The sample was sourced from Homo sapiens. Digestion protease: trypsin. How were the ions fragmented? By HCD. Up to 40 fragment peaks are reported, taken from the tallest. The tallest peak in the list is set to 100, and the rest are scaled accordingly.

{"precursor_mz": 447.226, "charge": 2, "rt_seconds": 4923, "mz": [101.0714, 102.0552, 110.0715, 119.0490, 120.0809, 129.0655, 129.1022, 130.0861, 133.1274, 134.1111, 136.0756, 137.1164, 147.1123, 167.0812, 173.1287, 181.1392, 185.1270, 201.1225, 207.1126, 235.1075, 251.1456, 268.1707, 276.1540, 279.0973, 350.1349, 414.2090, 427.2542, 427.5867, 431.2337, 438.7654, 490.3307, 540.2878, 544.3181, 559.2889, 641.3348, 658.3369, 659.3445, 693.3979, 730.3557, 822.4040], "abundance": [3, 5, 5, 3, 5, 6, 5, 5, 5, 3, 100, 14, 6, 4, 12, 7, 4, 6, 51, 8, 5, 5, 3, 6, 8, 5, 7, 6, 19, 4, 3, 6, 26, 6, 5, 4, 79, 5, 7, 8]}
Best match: YAN[+0.9840]IFHK
Match confidence: 65%
Alternative assignments: AYDHLFK 15%
More than one sequence is compatible with the scan.
Measured neutral mass: 892.437 Da
Ion assignments (best match):
110.0715 immonium H
120.0809 immonium F
129.1022 y1-18
130.0861 y1-17
136.0756 immonium Y
147.1123 y1
207.1126 a2
235.1075 b2
350.1349 b3
414.2090 y3-17
431.2337 y3
544.3181 y4
659.3445 y5